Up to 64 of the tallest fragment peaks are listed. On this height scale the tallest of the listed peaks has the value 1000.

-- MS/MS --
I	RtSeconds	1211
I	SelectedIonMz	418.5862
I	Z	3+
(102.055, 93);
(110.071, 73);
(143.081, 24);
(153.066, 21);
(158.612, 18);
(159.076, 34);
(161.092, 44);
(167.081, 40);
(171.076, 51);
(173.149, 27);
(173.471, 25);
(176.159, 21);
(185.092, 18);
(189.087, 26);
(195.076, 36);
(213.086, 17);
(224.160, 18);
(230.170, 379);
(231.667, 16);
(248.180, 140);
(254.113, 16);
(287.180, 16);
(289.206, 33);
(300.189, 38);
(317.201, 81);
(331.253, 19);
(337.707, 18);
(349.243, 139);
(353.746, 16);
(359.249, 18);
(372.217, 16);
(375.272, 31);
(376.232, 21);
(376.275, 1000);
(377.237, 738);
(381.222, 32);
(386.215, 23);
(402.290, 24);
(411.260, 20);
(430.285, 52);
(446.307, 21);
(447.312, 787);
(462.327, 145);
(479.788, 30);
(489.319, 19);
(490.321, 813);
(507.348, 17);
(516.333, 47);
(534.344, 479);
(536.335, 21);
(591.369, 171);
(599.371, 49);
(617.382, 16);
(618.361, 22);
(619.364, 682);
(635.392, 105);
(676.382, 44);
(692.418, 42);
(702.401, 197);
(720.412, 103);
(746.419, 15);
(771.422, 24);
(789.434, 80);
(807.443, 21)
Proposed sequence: (tmt)-FLETSAK(tmt)
Confidence: 60%
Also possible: (tmt)-FIETSAK(tmt) (confidence 35%)
Precursor neutral mass: 1252.737 Da
Ion assignments for the first candidate:
- y1 +K(tmt), 376.275
- y2 +A, 447.312
- y2^2, 224.160
- y3 +S, 534.344
- y4 +T, 635.392
- b1 +(tmt)-F, 377.237
- b2 +L, 490.321
- b3 +E, 619.364
- b4 +T, 720.412
- b5 +S, 807.443
- y1-17, 359.249
- y2-17, 430.285
- y3-18, 516.333
- y4-18, 617.382
- y4-17, 618.361
- y5-18, 746.419
- b4-18, 702.401
- b5-18, 789.434
- a1, 349.243
- a2, 462.327
- a3, 591.369
- a4, 692.418
- internal-SA, 159.076
- internal-TS-28, 161.092
- internal-TS-18, 171.076
- internal-TS, 189.087
- imm(E), 102.055
- whole tag, 230.170

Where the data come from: The material is from Thermochaetoides thermophila. Experimental condition: strain: CGMCC 3.17990; material: mycelium; medium: CCM medium; time: 3 days growth; temperature: 30, 50 and 55 °C mixed in one TMT set; fraction: 9. The enzyme used for digestion was trypsin. Precursors were fragmented using HCD; instrument: Q Exactive Plus.